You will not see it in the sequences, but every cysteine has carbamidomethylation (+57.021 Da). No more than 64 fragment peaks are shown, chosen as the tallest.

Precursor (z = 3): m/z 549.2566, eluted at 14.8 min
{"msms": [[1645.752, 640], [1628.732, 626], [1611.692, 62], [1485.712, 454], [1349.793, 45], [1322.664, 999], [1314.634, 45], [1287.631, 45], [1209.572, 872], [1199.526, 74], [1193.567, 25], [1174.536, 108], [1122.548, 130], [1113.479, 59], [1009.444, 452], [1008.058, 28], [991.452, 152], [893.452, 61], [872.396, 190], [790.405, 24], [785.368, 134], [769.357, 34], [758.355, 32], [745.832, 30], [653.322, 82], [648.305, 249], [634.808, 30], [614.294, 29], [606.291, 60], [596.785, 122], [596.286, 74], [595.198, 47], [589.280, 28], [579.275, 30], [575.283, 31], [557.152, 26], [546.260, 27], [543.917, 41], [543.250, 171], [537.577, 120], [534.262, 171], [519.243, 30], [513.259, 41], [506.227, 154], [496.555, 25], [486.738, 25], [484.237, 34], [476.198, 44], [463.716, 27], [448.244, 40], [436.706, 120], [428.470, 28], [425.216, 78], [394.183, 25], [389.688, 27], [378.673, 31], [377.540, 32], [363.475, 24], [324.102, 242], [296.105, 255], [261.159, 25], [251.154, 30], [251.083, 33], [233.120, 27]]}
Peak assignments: 534.262 [y(5)], 648.305 [y(6) +N], 785.368 [y(7) +H], 872.396 [y(8) +S], 436.706 [y(8)^2], 1009.444 [y(9) +H], 1122.548 [y(10) +L], 1209.572 [y(11) +S], 1322.664 [y(12) +L], 1485.712 [y(13) +Y], 324.102 [b(2) +CY], 1199.526 [b(10)], 991.452 [y(9)-18], 596.286 [y(11)-18^2], 596.785 [y(11)-17^2], 653.322 [y(12)-17^2], 378.673 [b(6)-18^2], 296.105 [a(2)], 543.250 [parent-18^3], 1645.752 [parent], 425.216 [internal-SLHS], 476.198 [internal-HSHN]
Rank 1: CYLSLHSHNSSANR
Estimated confidence: high
Other contenders: none in contention
Modifications: only the fixed ones | Elemental formula: C67H104N24O23S | Monoisotopic mass: 1644.7427 Da | Bonds covered: 10 of 13 | From protein: Collagenase (BKM63_05660, A0A1J7BUI6) | Neutral mass: 1644.748 Da

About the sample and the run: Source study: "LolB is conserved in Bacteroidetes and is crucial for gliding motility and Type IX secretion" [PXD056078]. The sample was taken from Flavobacterium johnsoniae. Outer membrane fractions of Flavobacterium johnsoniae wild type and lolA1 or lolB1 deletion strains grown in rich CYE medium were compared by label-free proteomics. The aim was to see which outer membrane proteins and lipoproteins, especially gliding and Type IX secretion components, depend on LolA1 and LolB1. Proteins were cut into peptides with trypsin. Instrument: timsTOF Pro.